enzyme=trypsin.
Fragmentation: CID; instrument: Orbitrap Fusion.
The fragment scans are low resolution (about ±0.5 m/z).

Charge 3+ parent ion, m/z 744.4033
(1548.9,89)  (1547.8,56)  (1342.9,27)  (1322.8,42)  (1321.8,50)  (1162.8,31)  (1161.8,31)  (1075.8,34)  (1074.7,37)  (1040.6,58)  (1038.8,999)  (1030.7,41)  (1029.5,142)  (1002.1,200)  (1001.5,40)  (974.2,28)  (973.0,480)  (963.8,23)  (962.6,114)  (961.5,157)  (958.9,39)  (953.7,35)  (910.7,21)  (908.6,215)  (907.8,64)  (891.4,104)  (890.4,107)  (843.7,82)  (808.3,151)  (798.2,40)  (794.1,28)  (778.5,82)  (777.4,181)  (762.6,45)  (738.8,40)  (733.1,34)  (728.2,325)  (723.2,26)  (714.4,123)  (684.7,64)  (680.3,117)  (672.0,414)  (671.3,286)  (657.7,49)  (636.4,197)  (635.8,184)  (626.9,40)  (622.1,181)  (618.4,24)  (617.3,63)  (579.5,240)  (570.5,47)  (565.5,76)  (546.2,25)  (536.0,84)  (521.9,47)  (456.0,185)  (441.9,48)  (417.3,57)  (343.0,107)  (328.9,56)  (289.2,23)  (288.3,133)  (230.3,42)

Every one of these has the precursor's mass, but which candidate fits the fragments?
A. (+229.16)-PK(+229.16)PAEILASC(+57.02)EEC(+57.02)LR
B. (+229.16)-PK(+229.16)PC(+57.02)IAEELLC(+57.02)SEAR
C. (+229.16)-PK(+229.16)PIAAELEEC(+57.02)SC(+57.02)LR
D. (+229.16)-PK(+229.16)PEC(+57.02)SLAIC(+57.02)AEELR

Pick D, (+229.16)-PK(+229.16)PEC(+57.02)SLAIC(+57.02)AEELR.

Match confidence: 99%
Fragment ions:
y2 288.3
b2++ 343.0
y3 417.3
b4++ 456.0
b5++ 536.0
y4 546.2
b6++ 579.5
y5 617.3
y5 isotope 618.4
b7-H2O++ 626.9
b7++ or y14+++ 635.8
b8++ 671.3
b2 684.7
b9++ 728.2
y6 777.4
y6 isotope 778.5
b10++ 808.3
b11++ 843.7
y7 890.4
b4 910.7
y8 961.5
y8 isotope 962.6
b13++ 973.0
b14++ 1029.5
y9 1074.7
y10 1161.8
y11 1321.8
y11 isotope 1322.8
y13 1547.8